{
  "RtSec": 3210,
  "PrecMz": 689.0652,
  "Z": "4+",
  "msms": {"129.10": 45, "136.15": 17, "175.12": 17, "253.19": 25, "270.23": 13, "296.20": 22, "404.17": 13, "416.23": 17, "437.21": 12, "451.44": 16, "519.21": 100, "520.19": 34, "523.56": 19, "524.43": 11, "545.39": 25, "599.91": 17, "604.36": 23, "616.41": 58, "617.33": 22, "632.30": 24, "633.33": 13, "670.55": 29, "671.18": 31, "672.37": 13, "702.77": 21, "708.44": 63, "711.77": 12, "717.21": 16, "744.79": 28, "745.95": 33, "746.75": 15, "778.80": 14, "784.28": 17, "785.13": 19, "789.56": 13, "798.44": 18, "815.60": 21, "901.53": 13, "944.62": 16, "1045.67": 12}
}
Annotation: 175.12: y(1) +R, 416.23: y(3) +LQ, 545.39: y(4) +E, 616.41: y(5) +A, 815.60: y(7) +AK, 944.62: y(8) +E, 1045.67: y(9) +T, 523.56: y(9)^2, 798.44: y(13)^2, 708.44: y(17)^3, 745.95: y(18)^3 +L, 784.28: y(19)^3 +D, 253.19: b(2) +HD, 404.17: b(3) +C(+47.98), 519.21: b(4) +D, 632.30: b(5) +L, 901.53: b(7) +LR, 451.44: b(7)^2, 789.56: y(13)-H2O^2, 604.36: b(14)^3 or a(5), 717.21: y(12)^2 or b(11)-H2O^2, 136.15: immonium Y, 520.19: b(4) iso1, 617.33: y(5) iso1
Rank 1: HDC(+47.98)DLLREQYEEETEAKAELQR
Confidence: probable, 90%
Alternatives: none
PTMs: trioxidation on C3; Molecular formula: C112H177N33O46S; Calculated monoisotopic mass: 2752.2246 Da; Explained intensity: 67%; Observed mass: 2752.232 Da

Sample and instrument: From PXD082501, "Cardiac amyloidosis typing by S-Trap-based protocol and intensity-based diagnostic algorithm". The analysed material came from Homo sapiens. Conditions of this sample: material: endomyocardial biopsy, amyloid-rich microdissected area; clinical group: cardiac amyloidosis; extract: S-Trap tryptic digest. The digestion used trypsin. The instrument in this experiment was Orbitrap Fusion; ions were fragmented by HCD. Fragments were measured at unit resolution, so match them within 0.5 m/z.